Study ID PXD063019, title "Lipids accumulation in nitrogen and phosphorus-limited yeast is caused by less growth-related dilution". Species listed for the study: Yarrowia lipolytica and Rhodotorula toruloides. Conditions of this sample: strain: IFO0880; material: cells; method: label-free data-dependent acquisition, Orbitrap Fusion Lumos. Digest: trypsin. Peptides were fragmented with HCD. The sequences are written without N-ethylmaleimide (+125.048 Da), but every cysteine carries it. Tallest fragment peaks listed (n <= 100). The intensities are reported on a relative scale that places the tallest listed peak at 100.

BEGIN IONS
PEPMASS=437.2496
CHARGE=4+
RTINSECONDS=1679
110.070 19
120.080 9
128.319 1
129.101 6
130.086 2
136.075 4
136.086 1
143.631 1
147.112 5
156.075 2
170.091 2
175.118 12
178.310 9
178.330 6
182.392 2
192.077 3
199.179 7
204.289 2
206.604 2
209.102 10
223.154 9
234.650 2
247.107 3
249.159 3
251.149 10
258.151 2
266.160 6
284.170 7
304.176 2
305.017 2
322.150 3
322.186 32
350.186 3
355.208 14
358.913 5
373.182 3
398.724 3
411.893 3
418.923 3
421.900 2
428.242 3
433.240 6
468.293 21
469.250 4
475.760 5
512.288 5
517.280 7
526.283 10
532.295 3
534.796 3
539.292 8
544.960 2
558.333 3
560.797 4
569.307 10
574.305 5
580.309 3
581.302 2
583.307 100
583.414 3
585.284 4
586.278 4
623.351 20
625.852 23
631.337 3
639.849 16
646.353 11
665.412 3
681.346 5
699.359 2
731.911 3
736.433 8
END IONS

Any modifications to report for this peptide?
The answer is no.

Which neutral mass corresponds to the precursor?
1744.969 Da; that is (m/z − 1.00728) times 4.

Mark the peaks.
b11^2 (583.307); internal LAH (322.186); y4 (468.293); immonium H (110.070); b12^2 (639.849); y3 (355.208); b10^2 (526.283); internal AH (209.102); b5 (569.307); b10-H2O^2 (517.280); y2 (284.170); y7^3 (266.160); y1-H2O (129.101); y1 (147.112); b9^2 (475.760); b11-H2O^2 (574.305); b14^2 (731.911); b12-NH3^2 (631.337); b7^2 (398.724); y1-NH3 (130.086); y4^2 (234.650)

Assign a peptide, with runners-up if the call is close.
LDRSPARPGTNILAHK 0.99

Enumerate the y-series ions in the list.
y1, y2, y3, y4 and y7.

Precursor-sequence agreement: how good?
The expected m/z is 437.2497, making the error -0.2 ppm.

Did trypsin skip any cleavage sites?
1: after R3.

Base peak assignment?
The peak at m/z 583.307 is assigned to b11^2, which represents the first 11 residues (LDRSPARPGTN), charge 2+.